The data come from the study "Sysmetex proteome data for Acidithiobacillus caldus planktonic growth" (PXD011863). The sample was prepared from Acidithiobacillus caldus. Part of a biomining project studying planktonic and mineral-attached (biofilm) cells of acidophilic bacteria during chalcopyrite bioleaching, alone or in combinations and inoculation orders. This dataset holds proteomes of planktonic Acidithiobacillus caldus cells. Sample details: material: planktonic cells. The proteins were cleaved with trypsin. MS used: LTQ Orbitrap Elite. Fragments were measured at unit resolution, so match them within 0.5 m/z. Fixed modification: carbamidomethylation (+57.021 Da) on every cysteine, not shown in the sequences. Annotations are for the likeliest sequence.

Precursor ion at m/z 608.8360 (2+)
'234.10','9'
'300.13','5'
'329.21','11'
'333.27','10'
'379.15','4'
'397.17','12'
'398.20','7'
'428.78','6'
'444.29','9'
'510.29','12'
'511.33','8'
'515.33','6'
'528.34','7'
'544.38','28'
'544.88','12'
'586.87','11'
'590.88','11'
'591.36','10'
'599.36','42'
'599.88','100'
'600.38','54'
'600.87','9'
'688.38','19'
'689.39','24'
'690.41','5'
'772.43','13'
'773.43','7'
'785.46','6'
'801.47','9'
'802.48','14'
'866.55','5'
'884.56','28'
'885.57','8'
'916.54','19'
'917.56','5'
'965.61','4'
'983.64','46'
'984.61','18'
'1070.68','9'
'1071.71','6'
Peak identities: 234.10 [y2]; 333.27 [y3]; 544.38 [y12^2+]; 329.21 [b7^2+]; 785.46 [b9]; 884.56 [b10]; 983.64 [b11]; 1070.68 [b12]; 866.55 [b10-H2O]; 965.61 [b11-H2O]; 599.88 [p-H2O^2+]; 885.57 [b10 iso1]; 984.61 [b11 iso1]; 1071.71 [b12 iso1]
Top hit: EGGRTVGAGVVSK
Conf.: 0.99
Molecular formula: C50H89N17O18
Monoisotopic mass: 1215.6571 Da
Error: +0.2 ppm
Share of listed intensity explained: 46%
Cleavages seen: 6 of 12
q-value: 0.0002
From protein: Elongation factor Tu (tuf, A0A1E7YQP0)
Position in protein: 381-393
Taxon: Acidithiobacillus caldus
Precursor neutral mass: 1215.657 Da
Order taken from the database: G2-G7, A8-G9